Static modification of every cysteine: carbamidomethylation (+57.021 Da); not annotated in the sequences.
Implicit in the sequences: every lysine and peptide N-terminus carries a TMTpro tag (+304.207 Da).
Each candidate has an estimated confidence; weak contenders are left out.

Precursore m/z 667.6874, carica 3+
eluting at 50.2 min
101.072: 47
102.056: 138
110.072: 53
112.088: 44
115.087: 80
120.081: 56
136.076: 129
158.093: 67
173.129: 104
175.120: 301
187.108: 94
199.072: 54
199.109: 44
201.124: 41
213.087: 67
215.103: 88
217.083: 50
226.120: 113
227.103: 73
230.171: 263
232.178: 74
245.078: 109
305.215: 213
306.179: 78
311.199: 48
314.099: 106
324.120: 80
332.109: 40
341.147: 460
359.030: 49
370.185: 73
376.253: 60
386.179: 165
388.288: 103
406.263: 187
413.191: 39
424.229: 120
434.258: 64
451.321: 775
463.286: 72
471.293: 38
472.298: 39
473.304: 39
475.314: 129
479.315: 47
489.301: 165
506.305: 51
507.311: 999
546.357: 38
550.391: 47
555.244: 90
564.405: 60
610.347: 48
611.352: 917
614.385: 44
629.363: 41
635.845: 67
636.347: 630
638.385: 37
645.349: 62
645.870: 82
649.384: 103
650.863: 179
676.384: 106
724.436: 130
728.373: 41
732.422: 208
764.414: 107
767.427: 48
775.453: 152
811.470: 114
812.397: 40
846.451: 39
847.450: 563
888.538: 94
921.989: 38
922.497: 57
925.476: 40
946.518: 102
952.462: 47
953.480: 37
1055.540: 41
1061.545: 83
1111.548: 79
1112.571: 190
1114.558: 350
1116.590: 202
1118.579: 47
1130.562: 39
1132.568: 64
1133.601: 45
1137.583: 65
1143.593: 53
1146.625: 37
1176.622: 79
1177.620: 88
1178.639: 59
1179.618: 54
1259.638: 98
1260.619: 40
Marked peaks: 451.32 y1 | 611.35 y2 | 306.18 y2++ | 724.44 y3 | 811.47 y4 | 1055.54 y6 | 406.26 b1 | 507.31 b2 | 732.42 b4 | 847.45 b5 | 946.52 b6 | 1061.55 b7 | 922.50 y5-H2O | 1137.58 y7-NH3 | 489.30 b2-H2O | 479.32 a2 | 314.10 internal DES-H2O | 332.11 internal DES | 341.15 internal PQD | 555.24 internal PQDVD | 101.07 imm Q | 102.06 imm E | 305.22 tag ion
Rank 1: TTPQDVDESICK
Chance of being right: 0.99
Modifications: only the fixed ones | Calculated mass: 2000.0382 Da | Precursor mass error: +1.1 ppm | Matched intensity: 45% | Bonds covered: 10 of 11 | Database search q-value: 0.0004 | Species: Arabidopsis thaliana | Neutral mass: 2000.040 Da | Residues whose order the peaks leave open: P3-Q4

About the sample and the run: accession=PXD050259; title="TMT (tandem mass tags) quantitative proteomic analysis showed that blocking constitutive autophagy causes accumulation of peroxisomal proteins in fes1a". Sample organism: Arabidopsis thaliana. Sample conditions: material: seedlings; medium: MS solid medium. Proteins were subjected to digestion with trypsin. Fragment spectra were generated by HCD and measured on Q Exactive HF.